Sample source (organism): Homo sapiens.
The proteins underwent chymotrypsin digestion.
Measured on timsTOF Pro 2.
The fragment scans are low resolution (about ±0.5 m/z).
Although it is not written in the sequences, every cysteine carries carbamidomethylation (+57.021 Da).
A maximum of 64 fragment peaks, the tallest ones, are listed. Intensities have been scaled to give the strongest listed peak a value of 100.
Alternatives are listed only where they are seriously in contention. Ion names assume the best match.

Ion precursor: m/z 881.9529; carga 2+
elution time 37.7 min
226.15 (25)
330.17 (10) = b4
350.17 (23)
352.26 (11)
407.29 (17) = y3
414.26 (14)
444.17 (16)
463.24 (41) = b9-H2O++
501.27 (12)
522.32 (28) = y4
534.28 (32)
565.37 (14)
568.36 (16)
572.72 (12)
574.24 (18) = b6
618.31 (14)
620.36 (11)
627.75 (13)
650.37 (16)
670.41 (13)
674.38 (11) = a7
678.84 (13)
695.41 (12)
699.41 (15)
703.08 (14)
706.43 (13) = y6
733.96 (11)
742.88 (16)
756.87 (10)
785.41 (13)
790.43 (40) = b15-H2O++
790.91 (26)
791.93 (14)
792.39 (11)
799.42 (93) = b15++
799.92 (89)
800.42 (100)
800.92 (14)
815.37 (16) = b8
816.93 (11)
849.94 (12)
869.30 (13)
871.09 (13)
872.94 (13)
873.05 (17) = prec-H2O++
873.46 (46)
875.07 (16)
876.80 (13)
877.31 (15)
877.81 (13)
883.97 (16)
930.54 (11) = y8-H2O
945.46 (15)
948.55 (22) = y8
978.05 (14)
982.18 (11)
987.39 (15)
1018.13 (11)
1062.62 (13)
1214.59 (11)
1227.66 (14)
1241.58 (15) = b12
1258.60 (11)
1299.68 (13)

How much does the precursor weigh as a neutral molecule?
1761.891 Da, which is the difference m/z − 1.00728 multiplied by 2.

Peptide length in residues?
It has 16 residues.

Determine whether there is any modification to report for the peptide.
The answer is no.

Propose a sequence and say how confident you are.
GGSQEDQIKNAIDKLF
Chance of being right: 99%